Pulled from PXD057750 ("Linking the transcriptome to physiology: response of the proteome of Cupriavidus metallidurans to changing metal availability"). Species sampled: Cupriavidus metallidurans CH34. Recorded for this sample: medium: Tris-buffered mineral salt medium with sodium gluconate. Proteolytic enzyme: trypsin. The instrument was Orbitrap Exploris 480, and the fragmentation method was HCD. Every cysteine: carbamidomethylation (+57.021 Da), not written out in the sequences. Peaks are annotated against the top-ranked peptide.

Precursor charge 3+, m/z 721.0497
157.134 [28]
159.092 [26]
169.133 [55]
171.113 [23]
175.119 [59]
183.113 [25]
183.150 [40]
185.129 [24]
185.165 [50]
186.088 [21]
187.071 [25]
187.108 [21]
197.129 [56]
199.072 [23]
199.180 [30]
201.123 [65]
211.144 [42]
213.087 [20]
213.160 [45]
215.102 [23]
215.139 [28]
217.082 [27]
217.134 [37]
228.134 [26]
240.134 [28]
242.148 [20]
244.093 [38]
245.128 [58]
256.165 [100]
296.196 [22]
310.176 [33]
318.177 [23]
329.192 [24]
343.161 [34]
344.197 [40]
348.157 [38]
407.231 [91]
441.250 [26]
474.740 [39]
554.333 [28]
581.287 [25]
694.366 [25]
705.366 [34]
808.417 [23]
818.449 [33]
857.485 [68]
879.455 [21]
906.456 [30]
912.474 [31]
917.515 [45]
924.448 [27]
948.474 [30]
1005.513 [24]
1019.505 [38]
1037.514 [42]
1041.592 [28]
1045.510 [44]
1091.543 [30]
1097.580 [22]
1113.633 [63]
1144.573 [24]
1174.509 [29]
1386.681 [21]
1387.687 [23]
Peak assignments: 310.176 = y2; 407.231 = y3; 318.177 = y5^2+; 1045.510 = y8; 1144.573 = y9; 256.165 = b3
Top hit: AALLVGSYELVHCLDIPYK
Probability correct: 90%
Runners-up: none
Mods: only the fixed ones; Chemical formula: C100H157N23O28S; Calculated monoisotopic mass: 2160.1289 Da; Cleavages seen: 6 of 18; From protein: Transcription antitermination protein NusB (nusB, Q1LJV8); Protein positions: 111-129; Species: Cupriavidus metallidurans; Order taken from the database: A1-L3, L4-L10, H12-L14, D15-I16, Y18-K19